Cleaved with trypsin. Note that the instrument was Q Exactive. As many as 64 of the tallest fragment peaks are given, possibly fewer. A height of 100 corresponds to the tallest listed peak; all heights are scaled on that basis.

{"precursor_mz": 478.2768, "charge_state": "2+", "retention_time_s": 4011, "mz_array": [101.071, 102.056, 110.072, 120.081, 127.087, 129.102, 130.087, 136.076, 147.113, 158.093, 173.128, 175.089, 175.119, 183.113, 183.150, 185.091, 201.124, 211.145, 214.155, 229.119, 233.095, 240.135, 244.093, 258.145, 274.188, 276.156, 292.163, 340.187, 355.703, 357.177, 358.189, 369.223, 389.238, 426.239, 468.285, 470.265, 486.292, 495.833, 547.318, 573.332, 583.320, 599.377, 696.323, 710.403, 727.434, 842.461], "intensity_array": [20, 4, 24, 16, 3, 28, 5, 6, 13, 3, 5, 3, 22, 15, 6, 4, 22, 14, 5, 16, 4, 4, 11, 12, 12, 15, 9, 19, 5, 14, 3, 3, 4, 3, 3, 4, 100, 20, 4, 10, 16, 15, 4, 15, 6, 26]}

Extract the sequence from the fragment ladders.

Precursor at m/z 478.2768 and 2+, hence neutral mass 954.539 Da.

For the y series, read from the C-terminus and start from water plus a proton (19.018):
y1 147.113: +128.095 = K
y2 276.156: +129.043 = E
y3 389.238: +113.082 = L/I
y4 486.292: +97.054 = P
y5 599.377: +113.085 = L/I
y6 727.434: +128.057 = Q
y7 842.461: +115.027 = D
Spacing between the final y ion and MH+: 113.09 = L/I

b ladder from the N-terminus, baseline proton = 1.007:
b2 229.119: +228.112 = maybe D + L/I, or E + V, or M + P; order not shown
b3 357.177: +128.058 = Q
b4 470.265: +113.088 = L/I

The peptide assignment is LDQIPIEK, for which the calculated mass is 954.539 Da. The mass differences alone cannot distinguish L from I.

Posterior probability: 99%
Identified fragments: y4 = 486.292, y1-H2O = 129.102, y7 = 842.461, a2 = 201.124, immonium Q = 101.071, int(PIE) = 340.187, b2 = 229.119, y5 = 599.377, y6-NH3 = 710.403, y2 = 276.156, int(IP) = 211.145, b3 = 357.177, y1 = 147.113, y2-H2O = 258.145, int(DQ) = 244.093, int(IP-CO) = 183.150, y6 = 727.434, y1-NH3 = 130.087, b4 = 470.265, immonium E = 102.056, y3 = 389.238, y4-H2O = 468.285